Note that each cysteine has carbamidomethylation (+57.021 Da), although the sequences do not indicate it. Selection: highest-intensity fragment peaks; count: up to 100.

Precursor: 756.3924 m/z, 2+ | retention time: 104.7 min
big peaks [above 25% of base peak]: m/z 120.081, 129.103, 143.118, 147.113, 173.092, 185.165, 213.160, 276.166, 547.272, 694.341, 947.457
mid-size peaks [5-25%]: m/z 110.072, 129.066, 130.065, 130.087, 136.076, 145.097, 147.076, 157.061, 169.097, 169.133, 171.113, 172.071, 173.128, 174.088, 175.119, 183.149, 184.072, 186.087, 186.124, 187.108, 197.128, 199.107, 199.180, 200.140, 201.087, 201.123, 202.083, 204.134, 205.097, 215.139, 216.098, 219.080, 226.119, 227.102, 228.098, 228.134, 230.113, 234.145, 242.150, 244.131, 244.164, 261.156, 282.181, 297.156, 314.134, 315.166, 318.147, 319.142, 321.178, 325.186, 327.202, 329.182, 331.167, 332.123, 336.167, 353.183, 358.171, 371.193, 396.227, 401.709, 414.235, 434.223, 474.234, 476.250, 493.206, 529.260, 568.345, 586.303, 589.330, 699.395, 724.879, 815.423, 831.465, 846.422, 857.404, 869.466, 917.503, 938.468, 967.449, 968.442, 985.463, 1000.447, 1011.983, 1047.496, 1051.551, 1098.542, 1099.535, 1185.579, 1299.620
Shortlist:
1) VLNSLQYFPESSK - secure, 99%
Modified residues: none | Calculated monoisotopic mass: 1510.7668 Da | Error: +2.3 ppm | Matched intensity: 43% | Bond coverage: 10 of 12 | Protein match: Torsin-like protein (ooc-5, Q95NU5) | Species: Caenorhabditis elegans | Observed mass: 1510.770 Da | Residues whose order the peaks leave open: V1-L2, P9-E10
Interpreted peaks:
* 147.113 = y1
* 234.145 = y2
* 321.178 = y3
* 547.272 = y5
* 694.341 = y6
* 857.404 = y7
* 985.463 = y8
* 1098.542 = y9
* 1185.579 = y10
* 1299.620 = y11
* 213.160 = b2
* 327.202 = b3
* 414.235 = b4
* 129.103 = y1-H2O
* 130.087 = y1-NH3
* 529.260 = y5-H2O
* 967.449 = y8-H2O
* 968.442 = y8-NH3
* 396.227 = b4-H2O
* 185.165 = a2
* 297.156 = LNS-H2O internal
* 314.134 = PES internal
* 315.166 = LNS internal
* 329.182 = SLQ internal
* 120.081 = immonium F
* 136.076 = immonium Y

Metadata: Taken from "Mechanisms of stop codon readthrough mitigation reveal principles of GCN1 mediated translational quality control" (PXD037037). Species listed for the study: Caenorhabditis elegans and Homo sapiens. Proteins were proteolysed with trypsin. Tandem mass spectra were obtained on Q Exactive HF by means of HCD fragmentation.